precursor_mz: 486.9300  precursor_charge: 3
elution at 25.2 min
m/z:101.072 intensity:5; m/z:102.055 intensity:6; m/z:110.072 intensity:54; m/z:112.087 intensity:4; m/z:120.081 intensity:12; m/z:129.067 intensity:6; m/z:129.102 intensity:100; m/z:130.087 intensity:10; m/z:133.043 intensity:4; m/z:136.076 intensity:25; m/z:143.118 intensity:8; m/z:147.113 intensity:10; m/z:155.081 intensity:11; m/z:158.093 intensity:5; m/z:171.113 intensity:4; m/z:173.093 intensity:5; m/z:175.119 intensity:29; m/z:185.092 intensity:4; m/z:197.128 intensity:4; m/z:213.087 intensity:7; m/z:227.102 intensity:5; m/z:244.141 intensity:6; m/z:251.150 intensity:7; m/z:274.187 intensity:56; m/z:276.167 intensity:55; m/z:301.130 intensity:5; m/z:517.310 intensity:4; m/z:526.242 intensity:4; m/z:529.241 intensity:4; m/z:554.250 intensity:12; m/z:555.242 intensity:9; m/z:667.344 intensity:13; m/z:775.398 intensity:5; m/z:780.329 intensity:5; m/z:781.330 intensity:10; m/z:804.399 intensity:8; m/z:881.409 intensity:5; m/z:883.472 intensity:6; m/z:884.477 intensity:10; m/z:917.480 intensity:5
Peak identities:
y1 175.119
y2 276.167
y4 554.250
y5 667.344
y6 804.399
y7 917.480
y1-NH3 158.093
b7-NH3 775.398
a2 129.102
int(LH) 251.150
int(HLYD) 529.241
Q immonium 101.072
E immonium 102.055
H immonium 110.072
R-NH3 immonium 112.087
Y immonium 136.076
Putative peptide: GVKEQLHLYDTR
Probability correct: 0.99
Modifications: none
Formula: C64H103N19O20
Calculated mass: 1457.7627 Da
Mass error: +3.8 ppm
Matched intensity: 62%
Cleavages seen: 6 of 11
Protein match: NF-kappa-B inhibitor-interacting Ras-like protein 1 (NKIRAS1, Q9NYS0)
Position in protein: 52-63
Taxon: Homo sapiens

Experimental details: The sample analysed here came from Homo sapiens. The study profiles proteomes of primary human endothelial cells and fibroblasts activated with interleukin 1-beta, fractionated into secreted, cytoplasmic and nuclear proteins, to define cell type-specific inflammatory signatures. This dataset holds the cytoplasmic fraction of untreated (control) normal human dermal fibroblasts, with biological and technical replicates. For digestion, trypsin was used. The fragments were produced by HCD.